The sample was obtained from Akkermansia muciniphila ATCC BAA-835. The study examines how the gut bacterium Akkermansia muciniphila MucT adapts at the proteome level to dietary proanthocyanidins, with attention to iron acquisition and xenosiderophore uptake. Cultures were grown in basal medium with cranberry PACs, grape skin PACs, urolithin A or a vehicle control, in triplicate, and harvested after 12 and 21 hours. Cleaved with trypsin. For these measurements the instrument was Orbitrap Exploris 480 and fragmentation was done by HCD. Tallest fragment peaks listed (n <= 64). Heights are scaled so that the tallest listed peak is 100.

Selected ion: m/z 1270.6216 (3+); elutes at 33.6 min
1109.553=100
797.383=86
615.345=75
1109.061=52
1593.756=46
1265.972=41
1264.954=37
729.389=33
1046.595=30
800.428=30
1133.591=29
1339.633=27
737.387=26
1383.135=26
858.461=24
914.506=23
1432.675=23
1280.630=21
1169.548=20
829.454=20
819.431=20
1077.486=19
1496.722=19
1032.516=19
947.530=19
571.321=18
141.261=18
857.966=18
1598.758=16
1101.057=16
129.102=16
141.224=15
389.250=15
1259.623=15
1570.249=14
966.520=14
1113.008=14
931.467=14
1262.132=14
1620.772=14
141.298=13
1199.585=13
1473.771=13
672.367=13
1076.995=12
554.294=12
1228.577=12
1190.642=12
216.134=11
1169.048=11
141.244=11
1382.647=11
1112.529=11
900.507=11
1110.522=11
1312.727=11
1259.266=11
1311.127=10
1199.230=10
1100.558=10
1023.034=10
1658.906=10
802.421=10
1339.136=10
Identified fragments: 389.250: y(3) +NKK, 615.345: y(5) +PE, 729.389: y(6) +N, 800.428: y(7) +A, 931.467: y(8) +M, 1032.516: y(9) +T, 1280.630: y(11) +FT, 1496.722: y(13) +TD, 1593.756: y(14) +P, 797.383: y(14)^2, 1076.995: y(20)^2, 1169.048: y(22)^2 +IA, 1382.647: y(27)^2, 216.134: b(2) +SK, 571.321: b(5) +NQL, 672.367: b(6) +T, 819.431: b(7) +F, 947.530: b(8) +K, 1046.595: b(9) +V, 1190.642: b(11) +SG, 1473.771: b(14) +PAD, 737.387: b(14)^2, 829.454: b(16)^2 +IA, 857.966: b(17)^2 +G, 914.506: b(18)^2 +I, 1023.034: b(20)^2 +CN, 1109.061: b(22)^2 +GD, 1339.136: b(26)^2, 129.102: y(1)-H2O, 554.294: b(5)-NH3, 802.421: b(7)-NH3, 1199.585: b(24)-NH3^2, 1264.954: p-NH3^3, 858.461: b(17)^2+i, 1169.548: y(22)^2+i, 1339.633: b(26)^2+i
Best match: SKNQLTFKVSGPADIAGICNGDPTDFTTMANPENKK - 0.99
PTMs: none
Chemical formula: C163H261N45O56S2
Explained intensity: 62%
Bond coverage: 22 of 35
Source protein: Glycoside hydrolase family 2 sugar binding (Amuc_0290, B2UMS6)
Species: Akkermansia muciniphila
Neutral mass: 3808.843 Da
Order not fixed by the main ion series: S1-K2, N3-L5, S10-G11, P12-D14, I15-A16, C19-N20, G21-D22, T24-D25, P32-E33, N34-K36